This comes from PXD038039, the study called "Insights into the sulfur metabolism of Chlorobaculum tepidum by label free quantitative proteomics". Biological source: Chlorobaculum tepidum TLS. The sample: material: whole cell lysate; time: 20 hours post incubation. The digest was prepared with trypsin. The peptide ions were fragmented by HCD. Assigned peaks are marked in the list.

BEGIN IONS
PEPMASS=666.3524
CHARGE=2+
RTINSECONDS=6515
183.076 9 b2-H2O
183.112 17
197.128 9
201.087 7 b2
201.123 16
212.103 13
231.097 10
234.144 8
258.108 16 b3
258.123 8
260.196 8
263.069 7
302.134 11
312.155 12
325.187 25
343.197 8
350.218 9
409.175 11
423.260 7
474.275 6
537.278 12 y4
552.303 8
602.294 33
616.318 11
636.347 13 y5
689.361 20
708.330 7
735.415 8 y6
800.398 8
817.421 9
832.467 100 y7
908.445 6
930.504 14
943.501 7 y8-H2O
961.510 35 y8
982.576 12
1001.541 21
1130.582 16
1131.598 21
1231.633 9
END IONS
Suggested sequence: EAGIEPVVSQFR 99%
Modified residues: none
Molecular formula: C59H94N16O19
Calculated mass: 1330.6881 Da
Explained intensity: 35%
Backbone bonds with an ion: 7 of 11
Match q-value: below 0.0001
From protein: Esterase/lipase, putative (CT2087, Q8KAR8)
Residues: 194-205
Taxon: Chlorobaculum tepidum
Observed mass: 1330.690 Da
Order not fixed by the main ion series: E1-A2, S9-R12